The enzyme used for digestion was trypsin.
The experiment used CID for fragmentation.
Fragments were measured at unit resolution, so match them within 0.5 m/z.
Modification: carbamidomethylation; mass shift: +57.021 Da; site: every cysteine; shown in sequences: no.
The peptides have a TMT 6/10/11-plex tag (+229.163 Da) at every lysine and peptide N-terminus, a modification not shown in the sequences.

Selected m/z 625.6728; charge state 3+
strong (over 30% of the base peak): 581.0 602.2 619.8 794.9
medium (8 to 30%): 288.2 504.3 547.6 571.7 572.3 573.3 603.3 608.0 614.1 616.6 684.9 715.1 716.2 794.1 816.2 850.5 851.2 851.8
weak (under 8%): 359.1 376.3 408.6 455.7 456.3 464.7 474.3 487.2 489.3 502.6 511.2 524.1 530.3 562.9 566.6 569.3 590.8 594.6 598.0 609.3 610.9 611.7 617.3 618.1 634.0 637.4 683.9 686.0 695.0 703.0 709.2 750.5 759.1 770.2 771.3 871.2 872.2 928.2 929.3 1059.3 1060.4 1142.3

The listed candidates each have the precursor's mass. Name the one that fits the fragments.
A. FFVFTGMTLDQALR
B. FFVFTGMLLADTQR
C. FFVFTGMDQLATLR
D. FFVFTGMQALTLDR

It is A, FFVFTGMTLDQALR. The b and y ion matches total 14 for A, 11 for B, 11 for C and 11 for D.

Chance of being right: 99%
Fragment matches:
619.8: parent-H2O³⁺
581.0: b8²⁺
794.9: b12²⁺
602.2: y5
851.2: b13²⁺
571.7: b8-H2O²⁺
715.1: y6
288.2: y2
603.3: y5 M+1
816.2: y7
359.1: y3
530.3: b7²⁺
408.6: y7²⁺
487.2: y4
871.2: b5
1059.3: b7
474.3: y8²⁺
502.6: y9²⁺
524.1: b2
1060.4: b7 M+1